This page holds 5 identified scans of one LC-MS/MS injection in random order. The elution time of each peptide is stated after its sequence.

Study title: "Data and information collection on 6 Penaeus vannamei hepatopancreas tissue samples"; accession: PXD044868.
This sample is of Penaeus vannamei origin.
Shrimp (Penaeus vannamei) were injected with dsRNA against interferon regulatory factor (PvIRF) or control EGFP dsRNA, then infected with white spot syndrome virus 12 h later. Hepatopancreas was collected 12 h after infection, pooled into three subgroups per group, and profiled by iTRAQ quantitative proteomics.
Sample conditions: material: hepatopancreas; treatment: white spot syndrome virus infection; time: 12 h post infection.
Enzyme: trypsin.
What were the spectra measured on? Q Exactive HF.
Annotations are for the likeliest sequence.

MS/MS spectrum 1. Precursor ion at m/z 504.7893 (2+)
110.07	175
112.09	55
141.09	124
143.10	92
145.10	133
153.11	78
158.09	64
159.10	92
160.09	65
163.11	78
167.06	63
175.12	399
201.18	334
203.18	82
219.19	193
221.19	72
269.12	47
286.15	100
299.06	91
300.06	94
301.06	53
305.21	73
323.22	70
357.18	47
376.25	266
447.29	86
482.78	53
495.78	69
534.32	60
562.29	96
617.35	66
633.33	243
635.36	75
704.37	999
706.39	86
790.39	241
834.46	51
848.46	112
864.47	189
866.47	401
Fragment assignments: 175.12 y1, 562.29 y5, 633.33 y6, 376.25 b1, 447.29 b2, 534.32 b3, 635.36 b4, 834.46 b6, 158.09 y1-NH3, 286.15 y2-NH3, 357.18 y3-NH3, 617.35 b4-H2O, 495.78 p-H2O++, 112.09 Imm-R-NH3, 305.21 intact tag
Putative IDs:
  (itraq8)-AASTAQR (confident, 99%)
Recorded at 12.8 min

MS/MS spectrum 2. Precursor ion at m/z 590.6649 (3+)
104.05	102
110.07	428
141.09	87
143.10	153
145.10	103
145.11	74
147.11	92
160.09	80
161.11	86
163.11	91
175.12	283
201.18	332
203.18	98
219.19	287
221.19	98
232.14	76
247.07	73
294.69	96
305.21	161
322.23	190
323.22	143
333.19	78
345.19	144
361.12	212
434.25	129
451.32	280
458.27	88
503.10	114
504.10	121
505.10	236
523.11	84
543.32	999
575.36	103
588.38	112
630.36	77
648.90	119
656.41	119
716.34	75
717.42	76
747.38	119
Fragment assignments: 451.32 y1, 588.38 y2, 294.69 y2++, 717.42 y3, 575.36 y4++, 648.90 y5++, 247.07 b2, 361.12 b3, 104.05 Imm-M, 110.07 Imm-H, 305.21 intact tag
Putative IDs:
  MDNIFK(itraq8)EHK(itraq8) (confident, 99%)
Recorded at 26.3 min

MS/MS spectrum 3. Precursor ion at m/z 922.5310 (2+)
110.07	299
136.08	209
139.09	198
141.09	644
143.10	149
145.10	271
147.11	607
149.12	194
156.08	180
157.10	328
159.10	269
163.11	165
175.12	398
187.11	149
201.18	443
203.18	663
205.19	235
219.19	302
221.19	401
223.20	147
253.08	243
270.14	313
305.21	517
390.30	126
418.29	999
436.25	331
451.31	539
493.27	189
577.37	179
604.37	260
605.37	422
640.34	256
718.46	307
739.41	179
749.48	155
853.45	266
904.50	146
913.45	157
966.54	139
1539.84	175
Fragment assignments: 451.31 y1, 749.48 y4, 436.25 b1, 493.27 b2, 640.34 b3, 739.41 b4, 853.45 b5, 966.54 b6
Putative IDs:
  (itraq8)-MGFVNIEGLQK(itraq8) (confident, 99%)
Recorded at 47.5 min

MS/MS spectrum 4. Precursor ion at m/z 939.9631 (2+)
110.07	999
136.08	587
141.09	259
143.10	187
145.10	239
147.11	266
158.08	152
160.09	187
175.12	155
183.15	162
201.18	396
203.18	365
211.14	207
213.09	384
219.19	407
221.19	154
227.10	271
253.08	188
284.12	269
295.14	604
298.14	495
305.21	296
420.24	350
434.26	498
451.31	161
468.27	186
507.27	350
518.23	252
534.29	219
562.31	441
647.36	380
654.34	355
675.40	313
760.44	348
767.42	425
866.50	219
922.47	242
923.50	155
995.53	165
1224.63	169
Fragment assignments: 518.23 y5, 507.27 b2, 654.34 b3, 767.42 b4, 866.50 b5, 995.53 b6, 1224.63 b8, 298.14 PEA internal, 110.07 Imm-H
Putative IDs:
  (itraq8)-SDFIVETQHPEAMA (confident, 98%)
Recorded at 40.8 min

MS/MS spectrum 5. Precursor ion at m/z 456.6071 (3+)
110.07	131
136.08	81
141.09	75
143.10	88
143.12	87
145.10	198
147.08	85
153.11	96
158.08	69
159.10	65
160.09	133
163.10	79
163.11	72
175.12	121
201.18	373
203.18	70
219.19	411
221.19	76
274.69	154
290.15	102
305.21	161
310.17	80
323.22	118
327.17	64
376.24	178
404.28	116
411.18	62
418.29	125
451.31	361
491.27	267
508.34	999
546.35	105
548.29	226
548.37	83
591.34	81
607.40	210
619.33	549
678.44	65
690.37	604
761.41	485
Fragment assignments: 451.31 y1, 508.34 y2, 607.40 y3, 678.44 y4, 376.24 b1, 491.27 b2, 548.29 b3, 619.33 b4, 690.37 b5, 761.41 b6, 591.34 a4, 305.21 intact tag
Putative IDs:
  (itraq8)-AN(deam)GAAAVGK(itraq8) (confident, 99%)
Recorded at 21.5 min